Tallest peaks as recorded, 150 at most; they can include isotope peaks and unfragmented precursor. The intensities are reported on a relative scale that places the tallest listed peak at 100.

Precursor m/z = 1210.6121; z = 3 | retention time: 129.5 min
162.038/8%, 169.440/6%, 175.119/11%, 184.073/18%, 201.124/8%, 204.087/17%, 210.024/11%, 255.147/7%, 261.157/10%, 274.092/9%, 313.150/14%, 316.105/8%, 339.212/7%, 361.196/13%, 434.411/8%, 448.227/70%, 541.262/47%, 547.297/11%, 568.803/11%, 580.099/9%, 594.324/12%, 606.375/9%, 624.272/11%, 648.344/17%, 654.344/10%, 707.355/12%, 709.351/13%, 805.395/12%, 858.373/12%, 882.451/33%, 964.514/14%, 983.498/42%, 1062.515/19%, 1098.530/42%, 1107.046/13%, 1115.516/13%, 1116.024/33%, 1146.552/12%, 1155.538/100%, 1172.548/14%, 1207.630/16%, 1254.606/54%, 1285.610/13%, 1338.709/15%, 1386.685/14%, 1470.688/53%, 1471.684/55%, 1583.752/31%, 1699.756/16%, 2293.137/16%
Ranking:
#1 TPSTPLVGTQATAIPAPTNLDISEVGDTSFTVSWR [90%]
Molecular formula: C160H253N41O55 | Mass error: -3.2 ppm | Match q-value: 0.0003 | Stretches of unproven order: T1-I14, P15-A16, P17-D21, S23-E24, S29-F30
Fragment assignments: y1 175.119, y2 361.196, y3 448.227, y4 547.297, y5 648.344, y7 882.451, y8 983.498, y9 1098.530, y10 1155.538, y11 1254.606, y13 1470.688, y14 1583.752, y19++ 1062.515, y21++ 1146.552, b14 1338.709, y9-NH3++ 541.262, b10-H2O 964.514, b13-H2O 1207.630, internal IS 201.124, internal PTN 313.150, internal PAPTNL 594.324, internal PTNLDI 654.344, y13 iso1 1471.684

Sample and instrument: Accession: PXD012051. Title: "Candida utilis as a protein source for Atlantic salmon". Material from Salmo salar was analysed. Experimental condition: material: blood plasma. The protein sample was treated with trypsin for digestion. Tandem mass spectra were obtained on Q Exactive.